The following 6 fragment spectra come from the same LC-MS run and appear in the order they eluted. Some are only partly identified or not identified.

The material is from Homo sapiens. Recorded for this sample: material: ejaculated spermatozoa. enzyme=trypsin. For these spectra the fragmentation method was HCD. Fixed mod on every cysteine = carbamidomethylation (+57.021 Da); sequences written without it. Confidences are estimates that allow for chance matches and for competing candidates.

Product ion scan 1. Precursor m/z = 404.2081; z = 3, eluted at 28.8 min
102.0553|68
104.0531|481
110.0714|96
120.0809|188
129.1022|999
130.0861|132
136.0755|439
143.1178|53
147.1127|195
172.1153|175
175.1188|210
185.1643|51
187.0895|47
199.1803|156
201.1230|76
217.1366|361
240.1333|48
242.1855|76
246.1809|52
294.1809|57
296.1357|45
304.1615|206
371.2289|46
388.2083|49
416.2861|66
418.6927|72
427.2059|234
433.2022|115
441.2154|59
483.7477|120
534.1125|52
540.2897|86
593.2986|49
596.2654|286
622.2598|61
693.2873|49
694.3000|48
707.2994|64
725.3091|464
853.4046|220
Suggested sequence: MLLKEYEER
Chance of being right: 0.99
Calculated mass: 1209.6064 Da
Annotation:
104.05 imm M
725.31 y5
136.08 imm Y
217.14 a2
596.27 y4
427.21 y6++
853.40 y6
175.12 y1
304.16 y2
483.75 y7++
433.20 y3
540.29 y8++
242.19 LK internal
418.69 y6-NH3++
102.06 imm E
707.30 y5-H2O
371.23 LKE internal

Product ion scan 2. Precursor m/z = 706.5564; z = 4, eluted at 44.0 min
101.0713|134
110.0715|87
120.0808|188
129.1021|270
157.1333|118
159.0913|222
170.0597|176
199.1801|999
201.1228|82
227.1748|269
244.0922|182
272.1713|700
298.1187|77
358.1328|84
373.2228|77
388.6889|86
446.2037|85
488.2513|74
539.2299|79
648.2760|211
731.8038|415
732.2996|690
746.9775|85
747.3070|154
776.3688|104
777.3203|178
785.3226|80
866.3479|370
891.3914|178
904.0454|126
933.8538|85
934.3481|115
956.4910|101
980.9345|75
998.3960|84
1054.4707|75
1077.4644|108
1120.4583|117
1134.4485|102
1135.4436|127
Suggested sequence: LLNENPFKCEDPCEGEN(deam)KCSEPR
Chance of being right: 0.99
Calculated mass: 2822.1946 Da
Annotation:
199.18 a2
272.17 y2
732.30 y12++
866.35 y21+++
227.17 b2
648.28 y5
120.08 imm F
244.09 NE internal
777.32 PFKCED internal
891.39 y7
747.31 y18+++
904.05 y22+++
1120.46 y18++
934.35 y15++
1077.46 y9
776.37 y6
388.69 y6++
446.20 y7++
998.40 y16++
358.13 NEN internal
785.32 y19+++
539.23 y9++
373.22 PFK internal
488.25 y4

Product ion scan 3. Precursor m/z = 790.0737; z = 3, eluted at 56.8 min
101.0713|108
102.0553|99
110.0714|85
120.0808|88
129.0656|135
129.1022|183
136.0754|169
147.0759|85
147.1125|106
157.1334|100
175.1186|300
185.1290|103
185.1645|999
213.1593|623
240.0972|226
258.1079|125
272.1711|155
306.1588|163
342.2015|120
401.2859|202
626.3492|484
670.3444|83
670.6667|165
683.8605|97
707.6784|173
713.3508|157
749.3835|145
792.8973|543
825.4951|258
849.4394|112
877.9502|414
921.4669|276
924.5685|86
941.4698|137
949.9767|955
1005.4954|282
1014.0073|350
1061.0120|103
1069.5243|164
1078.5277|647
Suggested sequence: LVEQGSGLSMDQHSNIRDLLR
Chance of being right: 0.99
Calculated mass: 2367.1965 Da
Annotation:
185.16 a2
949.98 y17++
1078.53 y19++
213.16 b2
792.90 y13++
626.35 y10++
877.95 y15++
1014.01 y18++
175.12 y1
1005.50 y18-NH3++
921.47 y16++
240.10 EQ-H2O internal
401.29 y3
1069.52 y19-H2O++
749.38 y12++
941.47 y17-NH3++
258.11 EQ internal
342.20 b3
849.44 y14++
101.07 imm Q
102.06 imm E
683.86 y11++
110.07 imm H

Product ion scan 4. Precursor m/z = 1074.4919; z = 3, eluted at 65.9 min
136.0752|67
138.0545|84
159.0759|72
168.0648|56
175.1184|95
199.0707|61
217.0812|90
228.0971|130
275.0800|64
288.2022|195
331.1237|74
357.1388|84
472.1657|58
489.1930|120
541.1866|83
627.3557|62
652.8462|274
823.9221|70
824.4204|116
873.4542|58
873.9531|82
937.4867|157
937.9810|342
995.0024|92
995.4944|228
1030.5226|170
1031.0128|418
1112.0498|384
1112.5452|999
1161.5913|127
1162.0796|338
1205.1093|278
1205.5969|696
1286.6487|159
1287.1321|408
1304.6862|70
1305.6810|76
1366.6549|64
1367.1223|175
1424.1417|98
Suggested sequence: ASSENCYSVYADQ(deam)VNIDYLMNRPQNLR
Chance of being right: 0.60
Not ruled out: ASSENCYSVYADQVN(deam)IDYLMNRPQNLR 0.35
Annotation (top candidate):
1112.55 y18++
1205.60 y20++
1031.01 y17++
1287.13 y21++
937.98 y15++
1162.08 y19++
652.85 y10++
995.49 y16++
288.20 y2
1367.12 y22++
228.10 b3-H2O
489.19 b5
824.42 y13++ isotope
1424.14 y23++
175.12 y1
217.08 SE internal
357.14 b4-H2O
873.95 y14++ isotope
1305.68 y10 isotope
331.12 SEN internal
159.08 b2
1304.69 y10
823.92 y13++
136.08 imm Y
275.08 NC internal
627.36 y5
199.07 SE-H2O internal
873.45 y14++
472.17 b5-NH3

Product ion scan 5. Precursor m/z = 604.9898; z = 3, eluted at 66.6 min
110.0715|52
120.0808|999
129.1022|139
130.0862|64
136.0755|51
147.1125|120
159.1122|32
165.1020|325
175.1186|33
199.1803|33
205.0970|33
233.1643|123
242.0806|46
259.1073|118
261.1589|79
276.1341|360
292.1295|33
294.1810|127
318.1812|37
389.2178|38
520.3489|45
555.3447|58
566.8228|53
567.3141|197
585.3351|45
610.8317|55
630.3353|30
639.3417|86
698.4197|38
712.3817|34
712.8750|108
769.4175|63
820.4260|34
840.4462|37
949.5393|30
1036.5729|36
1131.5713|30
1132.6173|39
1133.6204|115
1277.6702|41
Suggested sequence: FQLFGSPSGQ(deam)KDLLFK
Chance of being right: 0.99
Calculated mass: 1811.9458 Da
Annotation:
120.08 imm F
276.13 b2
567.31 y10++
129.10 y1-H2O
294.18 y2
233.16 LF-CO internal
147.11 y1
259.11 b2-NH3
1133.62 y10
712.88 y13++
639.34 y12++
261.16 LF internal
130.09 y1-NH3
769.42 y14++
610.83 y11++
520.35 y4
1277.67 y12
389.22 b3
318.18 LFG internal
1036.57 y9
205.10 FG internal
292.13 FGS internal
630.34 y12-H2O++
949.54 y8

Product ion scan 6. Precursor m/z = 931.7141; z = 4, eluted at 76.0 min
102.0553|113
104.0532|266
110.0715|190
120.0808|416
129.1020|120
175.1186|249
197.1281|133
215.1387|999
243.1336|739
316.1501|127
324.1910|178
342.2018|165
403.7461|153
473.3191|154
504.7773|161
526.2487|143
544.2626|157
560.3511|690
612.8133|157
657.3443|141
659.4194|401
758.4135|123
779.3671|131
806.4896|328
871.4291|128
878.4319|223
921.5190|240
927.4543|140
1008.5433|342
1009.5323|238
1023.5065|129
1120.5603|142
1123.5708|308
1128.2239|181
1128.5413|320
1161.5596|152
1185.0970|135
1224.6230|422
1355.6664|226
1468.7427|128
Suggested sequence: EIVSDLIDSCM(ox)KNLHNITGVLMTDSDFVSAVKR
Chance of being right: 0.90
Calculated mass: 3722.8318 Da
Annotation:
215.14 a2
243.13 b2
560.35 y5
1224.62 y11
120.08 imm F
659.42 y6
1008.54 y9
806.49 y7
1128.54 b20++
1123.57 y10
104.05 imm M
175.12 y1
921.52 y8
1355.67 y12
110.07 imm H
1128.22 y30+++
324.19 b3-H2O
342.20 b3
504.78 y9++
612.81 y11++
544.26 b5
473.32 y4
403.75 y7++
526.25 b5-H2O
657.34 b6
927.45 precursor-NH3++++
1185.10 b21++
1468.74 y13
316.15 SDL internal
102.06 a1